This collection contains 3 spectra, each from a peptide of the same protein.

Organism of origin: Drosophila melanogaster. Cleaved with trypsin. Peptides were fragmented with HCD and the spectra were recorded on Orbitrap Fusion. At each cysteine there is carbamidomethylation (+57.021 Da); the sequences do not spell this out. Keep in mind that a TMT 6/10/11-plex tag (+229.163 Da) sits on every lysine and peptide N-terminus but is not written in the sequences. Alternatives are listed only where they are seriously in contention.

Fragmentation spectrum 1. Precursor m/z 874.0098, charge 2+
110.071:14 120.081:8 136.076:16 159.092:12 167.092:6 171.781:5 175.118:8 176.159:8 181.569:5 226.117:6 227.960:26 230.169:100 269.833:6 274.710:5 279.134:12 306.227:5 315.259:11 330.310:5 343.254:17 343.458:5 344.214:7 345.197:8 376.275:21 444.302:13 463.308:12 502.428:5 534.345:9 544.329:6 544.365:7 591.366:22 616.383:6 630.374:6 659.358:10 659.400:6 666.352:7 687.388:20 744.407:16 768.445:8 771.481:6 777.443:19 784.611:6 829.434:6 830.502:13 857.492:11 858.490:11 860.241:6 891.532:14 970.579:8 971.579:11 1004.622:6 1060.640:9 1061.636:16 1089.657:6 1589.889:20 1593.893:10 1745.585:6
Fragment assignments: 376.275 [y(1)+]; 463.308 [y(2)+]; 534.345 [y(3)+]; 591.366 [y(4)+]; 777.443 [y(5)+]; 1060.640 [y(8)+]; 343.254 [b(1)+]; 444.302 [b(2)+]; 687.388 [b(4)+]; 744.407 [b(5)+]; 857.492 [b(6)+]; 970.579 [b(7)+]; 315.259 [a(1)+]; 544.365 [a(3)+]; 159.092 [immonium W]; 230.169 [whole tag]; 858.490 [b(6)+ iso1]
Possible peptides:
  ITQDGLLWGASK	99%

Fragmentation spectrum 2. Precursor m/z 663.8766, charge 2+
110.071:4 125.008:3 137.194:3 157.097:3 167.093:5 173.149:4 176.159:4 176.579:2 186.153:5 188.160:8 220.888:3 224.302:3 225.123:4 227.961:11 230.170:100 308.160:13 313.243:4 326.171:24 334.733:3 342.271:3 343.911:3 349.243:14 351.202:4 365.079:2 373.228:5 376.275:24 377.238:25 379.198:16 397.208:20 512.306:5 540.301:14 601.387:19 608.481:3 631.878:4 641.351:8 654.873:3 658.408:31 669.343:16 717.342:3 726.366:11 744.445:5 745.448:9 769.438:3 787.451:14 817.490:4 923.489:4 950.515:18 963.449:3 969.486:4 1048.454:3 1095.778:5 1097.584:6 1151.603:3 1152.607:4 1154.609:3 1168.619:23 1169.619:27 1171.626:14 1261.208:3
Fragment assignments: 376.275 [y(1)+]; 601.387 [y(3)+]; 658.408 [y(4)+]; 787.451 [y(5)+]; 950.515 [y(6)+]; 377.238 [b(1)+]; 540.301 [b(2)+]; 669.343 [b(3)+]; 726.366 [b(4)+]; 769.438 [y(5)-H2O+]; 349.243 [a(1)+]; 512.306 [a(2)+]; 641.351 [a(3)+]; 654.873 [prec-H2O++]; 230.170 [whole tag]
Possible peptides:
  FYEGPQK	99%

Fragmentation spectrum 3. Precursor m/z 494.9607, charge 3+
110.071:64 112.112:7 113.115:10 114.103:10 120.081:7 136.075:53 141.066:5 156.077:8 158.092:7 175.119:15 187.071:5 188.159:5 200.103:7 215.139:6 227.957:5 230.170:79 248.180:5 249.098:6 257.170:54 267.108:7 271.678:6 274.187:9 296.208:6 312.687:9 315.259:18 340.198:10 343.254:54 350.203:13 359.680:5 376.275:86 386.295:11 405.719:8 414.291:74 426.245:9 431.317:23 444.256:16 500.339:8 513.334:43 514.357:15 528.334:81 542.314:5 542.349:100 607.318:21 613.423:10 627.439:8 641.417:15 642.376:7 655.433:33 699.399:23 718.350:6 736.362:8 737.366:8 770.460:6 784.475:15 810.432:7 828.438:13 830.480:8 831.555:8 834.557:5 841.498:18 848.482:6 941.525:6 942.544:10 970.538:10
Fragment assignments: 376.275 [y(1)+]; 513.334 [y(2)+]; 257.170 [y(2)++]; 642.376 [y(3)+]; 699.399 [y(4)+]; 350.203 [y(4)++]; 828.438 [y(5)+]; 941.525 [y(6)+]; 343.254 [b(1)+]; 414.291 [b(2)+]; 542.349 [b(3)+]; 655.433 [b(4)+]; 784.475 [b(5)+]; 841.498 [b(6)+]; 970.538 [b(7)+]; 312.687 [y(3)-H2O++]; 810.432 [y(5)-H2O+]; 405.719 [y(5)-H2O++]; 315.259 [a(1)+]; 386.295 [a(2)+]; 514.357 [a(3)+]; 627.439 [a(4)+]; 942.544 [a(7)+]; 187.071 [EG internal]; 200.103 [AQ internal]; 249.098 [EH-H2O internal]; 267.108 [EH internal]; 110.071 [immonium H]; 230.170 [whole tag]
Possible peptides:
  LAQLEGEHK	99%

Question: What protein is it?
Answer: Probable elongation factor 1-delta (eEF1delta, Q9VL18).

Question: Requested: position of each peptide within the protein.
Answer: FYEGPQK (23-29), LAQLEGEHK (74-82), ITQDGLLWGASK (196-207).

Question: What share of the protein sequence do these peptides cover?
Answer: 28 of 256 residues; coverage 11%.